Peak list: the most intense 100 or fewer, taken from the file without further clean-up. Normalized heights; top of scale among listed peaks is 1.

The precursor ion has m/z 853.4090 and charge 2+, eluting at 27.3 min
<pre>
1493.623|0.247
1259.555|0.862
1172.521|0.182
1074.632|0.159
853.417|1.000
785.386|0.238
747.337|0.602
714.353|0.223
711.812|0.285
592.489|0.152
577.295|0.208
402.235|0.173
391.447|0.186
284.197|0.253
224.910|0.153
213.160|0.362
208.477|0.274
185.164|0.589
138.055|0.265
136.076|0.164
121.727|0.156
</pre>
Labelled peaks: 136.076 [Imm-Y]; 185.164 [a2]; 213.160 [b2]; 284.197 [b3]; 577.295 [y5]; 711.812 [y12 2+]; 714.353 [y6]; 747.337 [y13 2+]; 785.386 [y7]; 1172.521 [y10]; 1259.555 [y11]
Assignment: LVAYSSD(cam)QAHSSVER
Est. probability: 0.70
Also possible: something unlisted, 0.30
Observed mass: 1704.803 Da

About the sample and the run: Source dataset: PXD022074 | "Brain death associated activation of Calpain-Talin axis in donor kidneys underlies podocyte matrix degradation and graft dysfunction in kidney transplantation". Species: Homo sapiens. The sample: run type: fraction series; material: kidney cortex biopsy, pooled; fraction: gel slice 13. Digestion of the proteins employed trypsin. Acquired on Q Exactive HF.